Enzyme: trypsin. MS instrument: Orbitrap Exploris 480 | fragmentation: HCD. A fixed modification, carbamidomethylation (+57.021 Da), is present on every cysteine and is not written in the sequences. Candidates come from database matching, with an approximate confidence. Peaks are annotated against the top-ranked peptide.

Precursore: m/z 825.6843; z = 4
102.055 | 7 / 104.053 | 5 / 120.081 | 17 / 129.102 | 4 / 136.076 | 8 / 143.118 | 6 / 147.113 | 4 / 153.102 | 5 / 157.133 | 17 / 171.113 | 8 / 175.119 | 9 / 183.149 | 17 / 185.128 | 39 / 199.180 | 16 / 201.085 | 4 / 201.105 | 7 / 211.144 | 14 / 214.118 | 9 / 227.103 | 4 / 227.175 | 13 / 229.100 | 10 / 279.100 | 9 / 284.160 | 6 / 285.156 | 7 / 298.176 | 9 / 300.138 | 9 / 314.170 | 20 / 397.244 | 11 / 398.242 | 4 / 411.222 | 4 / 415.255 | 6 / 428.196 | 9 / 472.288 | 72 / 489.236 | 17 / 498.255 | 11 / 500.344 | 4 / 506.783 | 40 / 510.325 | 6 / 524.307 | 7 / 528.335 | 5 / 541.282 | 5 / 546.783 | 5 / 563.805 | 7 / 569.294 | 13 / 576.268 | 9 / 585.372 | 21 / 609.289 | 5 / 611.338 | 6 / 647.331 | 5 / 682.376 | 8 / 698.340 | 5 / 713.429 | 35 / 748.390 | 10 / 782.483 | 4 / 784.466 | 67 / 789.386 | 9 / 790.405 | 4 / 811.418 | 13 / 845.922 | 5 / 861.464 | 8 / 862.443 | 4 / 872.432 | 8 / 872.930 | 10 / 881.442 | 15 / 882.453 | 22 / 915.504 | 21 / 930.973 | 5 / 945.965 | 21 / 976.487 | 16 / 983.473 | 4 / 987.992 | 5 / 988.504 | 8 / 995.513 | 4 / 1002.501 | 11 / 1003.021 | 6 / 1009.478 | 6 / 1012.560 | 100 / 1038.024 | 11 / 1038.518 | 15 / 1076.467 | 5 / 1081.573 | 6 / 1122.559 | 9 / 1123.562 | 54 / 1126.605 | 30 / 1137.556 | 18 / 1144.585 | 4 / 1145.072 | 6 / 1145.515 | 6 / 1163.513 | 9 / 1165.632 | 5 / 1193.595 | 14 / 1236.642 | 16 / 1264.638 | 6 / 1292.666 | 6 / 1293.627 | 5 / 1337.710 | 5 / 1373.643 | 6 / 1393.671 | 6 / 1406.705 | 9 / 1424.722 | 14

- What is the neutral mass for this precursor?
  Evaluating 4 × (m/z − 1.00728) gives 3298.708 Da.

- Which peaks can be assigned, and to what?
  102.055 -> E immonium; 104.053 -> M immonium; 120.081 -> F immonium; 143.118 -> int. AV-CO; 157.133 -> a2; 171.113 -> int. AV; 175.119 -> y1; 183.149 -> int. PL-CO; 185.128 -> b2; 201.085 -> int. AE; 201.105 -> int. PM-CO; 211.144 -> int. PL; 214.118 -> int. VN; 227.103 -> int. EP; 229.100 -> int. PM; 285.156 -> int. AVN; 298.176 -> int. PLS; 300.138 -> int. PMA; 314.170 -> b3; 398.242 -> int. IAVN; 411.222 -> b4; 428.196 -> int. PMAQ; 472.288 -> y4; 498.255 -> int. PLSAE; 506.783 -> y9++; 524.307 -> b5; 541.282 -> int. PMAQI; 563.805 -> y10++; 569.294 -> int. PLSAEA; 585.372 -> y5; 611.338 -> b6; 682.376 -> b7; 713.429 -> y6; 784.466 -> y7; 811.418 -> b8; 872.432 -> b17++; 872.930 -> b17++ isotope; 882.453 -> b9; 915.504 -> y8; 945.965 -> b18++; 988.504 -> y18-NH3++; 1002.501 -> b19++; 1012.560 -> y9; 1038.024 -> b20++; 1038.518 -> b20++ isotope; 1126.605 -> y10; 1144.585 -> b22++; 1236.642 -> y23-NH3++

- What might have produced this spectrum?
  LAEPLSAEAPLNTHSPDFIAVNPMAQIPSIR
Estimated probability: 99%
Probable co-eluting peptide: TPTYGSDPAWSPLME, 2+, precursor 826.37. Ions: 279.100 -> y2; 489.236 -> y4; 576.268 -> y5; 1076.467 -> b10; 1373.643 -> b13